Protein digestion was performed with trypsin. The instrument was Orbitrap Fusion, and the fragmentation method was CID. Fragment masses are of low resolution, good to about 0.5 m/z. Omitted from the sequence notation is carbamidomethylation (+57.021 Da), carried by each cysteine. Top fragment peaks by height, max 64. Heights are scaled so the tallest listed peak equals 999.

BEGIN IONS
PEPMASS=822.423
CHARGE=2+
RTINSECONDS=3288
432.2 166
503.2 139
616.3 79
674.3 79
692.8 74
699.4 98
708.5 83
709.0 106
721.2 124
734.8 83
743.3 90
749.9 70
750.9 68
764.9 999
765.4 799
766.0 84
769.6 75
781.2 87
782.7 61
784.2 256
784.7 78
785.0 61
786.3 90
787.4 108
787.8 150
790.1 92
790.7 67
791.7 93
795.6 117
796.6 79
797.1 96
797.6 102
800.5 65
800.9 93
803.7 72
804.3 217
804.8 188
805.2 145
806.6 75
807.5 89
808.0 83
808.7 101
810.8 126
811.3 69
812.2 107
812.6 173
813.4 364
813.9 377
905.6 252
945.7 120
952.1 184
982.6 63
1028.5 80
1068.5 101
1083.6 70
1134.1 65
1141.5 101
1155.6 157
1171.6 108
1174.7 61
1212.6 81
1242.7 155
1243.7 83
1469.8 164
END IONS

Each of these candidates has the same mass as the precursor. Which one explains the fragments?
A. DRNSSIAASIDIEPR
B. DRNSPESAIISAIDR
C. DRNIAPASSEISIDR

B
b and y ions matched in the spectrum: 4 for A, 9 for B and 2 for C.

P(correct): 0.99
Marked peaks:
674.3: y6
787.4: y7
945.7: y9
1171.6: y11
764.9: y14^2
699.4: b6
786.3: b7
1083.6: b10
1469.8: b14
769.6: y7-18
813.4: p-18^2